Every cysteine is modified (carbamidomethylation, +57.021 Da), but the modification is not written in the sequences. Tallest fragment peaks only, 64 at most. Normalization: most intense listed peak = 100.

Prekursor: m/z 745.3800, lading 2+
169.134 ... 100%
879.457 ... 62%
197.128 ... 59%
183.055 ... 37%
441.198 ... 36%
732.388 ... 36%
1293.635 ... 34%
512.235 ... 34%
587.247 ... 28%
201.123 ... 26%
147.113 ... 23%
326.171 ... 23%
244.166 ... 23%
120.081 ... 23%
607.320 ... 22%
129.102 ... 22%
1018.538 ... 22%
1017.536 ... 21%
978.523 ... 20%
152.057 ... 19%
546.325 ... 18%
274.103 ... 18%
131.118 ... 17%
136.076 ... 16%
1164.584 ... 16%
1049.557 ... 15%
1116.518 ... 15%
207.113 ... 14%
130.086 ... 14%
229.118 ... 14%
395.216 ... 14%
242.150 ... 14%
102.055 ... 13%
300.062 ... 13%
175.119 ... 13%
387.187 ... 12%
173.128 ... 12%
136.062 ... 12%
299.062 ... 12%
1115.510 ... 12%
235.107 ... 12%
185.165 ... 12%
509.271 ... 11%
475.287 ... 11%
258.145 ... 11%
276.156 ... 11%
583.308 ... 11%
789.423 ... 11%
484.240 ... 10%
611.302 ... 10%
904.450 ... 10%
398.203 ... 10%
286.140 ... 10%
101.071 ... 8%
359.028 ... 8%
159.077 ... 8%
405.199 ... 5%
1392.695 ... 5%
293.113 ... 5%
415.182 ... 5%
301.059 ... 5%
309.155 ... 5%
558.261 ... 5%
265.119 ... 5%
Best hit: PVEDAVFGEATNLK
Posterior probability: 99%
Chemical formula: C66H104N16O23; Calculated mass: 1488.7460 Da; Mass error: -0.4 ppm; Bonds covered: 11 of 13; Source protein: DENN domain-containing protein 4C (DENND4C, Q5VZ89); Observed mass: 1488.745 Da; Order taken from the database: G8-E9, N12-L13
Ion assignments: 147.113 y1, 475.287 y4, 546.325 y5, 732.388 y7, 879.457 y8, 978.523 y9, 1049.557 y10, 1164.584 y11, 1293.635 y12, 1392.695 y13, 197.128 b2, 326.171 b3, 441.198 b4, 512.235 b5, 611.302 b6, 1116.518 b11, 129.102 y1-18, 130.086 y1-17, 169.134 a2, 484.240 a5, 583.308 a6, 201.123 int(VE-28), 229.118 int(VE), 286.140 int(DAV), 415.182 int(VEDA), 102.055 imm. E, 120.081 imm. F

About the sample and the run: The sample was taken from Homo sapiens. Conditions of this sample: method: Q Exactive. These are HCD spectra.